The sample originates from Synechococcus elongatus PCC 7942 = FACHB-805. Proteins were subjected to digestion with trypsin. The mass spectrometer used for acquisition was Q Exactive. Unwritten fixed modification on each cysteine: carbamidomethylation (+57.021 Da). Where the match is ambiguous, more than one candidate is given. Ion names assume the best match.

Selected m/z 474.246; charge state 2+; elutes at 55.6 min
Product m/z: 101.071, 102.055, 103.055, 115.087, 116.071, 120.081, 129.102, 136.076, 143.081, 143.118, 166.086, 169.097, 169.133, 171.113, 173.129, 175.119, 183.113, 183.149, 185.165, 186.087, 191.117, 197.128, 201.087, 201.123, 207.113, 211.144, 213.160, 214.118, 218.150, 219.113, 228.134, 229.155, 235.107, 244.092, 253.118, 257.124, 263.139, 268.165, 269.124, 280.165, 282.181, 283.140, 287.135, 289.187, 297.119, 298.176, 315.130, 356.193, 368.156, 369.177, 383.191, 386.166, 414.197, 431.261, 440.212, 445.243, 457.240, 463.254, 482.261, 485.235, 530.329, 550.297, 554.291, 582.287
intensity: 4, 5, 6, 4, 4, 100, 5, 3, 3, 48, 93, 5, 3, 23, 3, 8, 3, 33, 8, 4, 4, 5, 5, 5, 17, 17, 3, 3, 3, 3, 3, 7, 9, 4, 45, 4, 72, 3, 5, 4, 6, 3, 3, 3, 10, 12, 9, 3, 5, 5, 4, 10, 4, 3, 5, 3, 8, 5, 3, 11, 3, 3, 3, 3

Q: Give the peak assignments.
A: {"imm E": 102.055, "imm F": 120.081, "a2+": 143.118, "y1+": 166.086, "int AP": 169.097, "b2+": 171.113, "int IS-CO": 173.129, "int IS-H2O": 183.113, "int PI-CO": 183.149, "int GGA": 186.087, "int IS": 201.123, "int PI": 211.144, "y2-H2O+": 235.107, "int EGG": 244.092, "y2+": 253.118, "int PIS-H2O": 280.165, "int API": 282.181, "int GGAP": 283.140, "int PIS": 298.176, "int EGGA": 315.130, "b5+": 414.197, "y4-H2O+": 445.243, "a6+": 457.240, "y4+": 463.254, "b6+": 485.235, "a7+": 554.291, "b7+": 582.287}

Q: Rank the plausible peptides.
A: AVEGGAPISF 0.99

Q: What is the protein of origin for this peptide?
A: Uncharacterized protein (Synpcc7942_0862, Q31PX7), residues 47 to 56.